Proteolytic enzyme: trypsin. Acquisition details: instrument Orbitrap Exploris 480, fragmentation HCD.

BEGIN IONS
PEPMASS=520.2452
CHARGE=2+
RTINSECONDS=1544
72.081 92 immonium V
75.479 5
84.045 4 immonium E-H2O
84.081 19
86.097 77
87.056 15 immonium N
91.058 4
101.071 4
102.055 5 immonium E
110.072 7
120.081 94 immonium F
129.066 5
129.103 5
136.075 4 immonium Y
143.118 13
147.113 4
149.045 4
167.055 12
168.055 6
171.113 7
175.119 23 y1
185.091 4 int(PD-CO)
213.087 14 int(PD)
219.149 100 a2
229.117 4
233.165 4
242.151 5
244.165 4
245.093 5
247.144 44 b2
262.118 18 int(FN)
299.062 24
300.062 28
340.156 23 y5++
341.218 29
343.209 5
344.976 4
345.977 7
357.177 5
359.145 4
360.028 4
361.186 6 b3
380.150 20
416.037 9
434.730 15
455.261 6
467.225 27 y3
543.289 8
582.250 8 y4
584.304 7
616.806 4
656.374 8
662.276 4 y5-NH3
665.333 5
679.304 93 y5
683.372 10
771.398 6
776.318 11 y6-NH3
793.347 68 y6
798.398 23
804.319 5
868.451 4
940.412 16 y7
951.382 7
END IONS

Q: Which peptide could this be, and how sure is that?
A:
* VFNPDYER (prob. 0.99)
Likely interfering peptide: AGLDVENPPK/2 at m/z 520.27, with b2 129.066, y1 147.113, b3 242.151, y2 244.165, y3 341.218, b4 357.177, y4 455.261, y5 584.304, y6 683.372, y7 798.398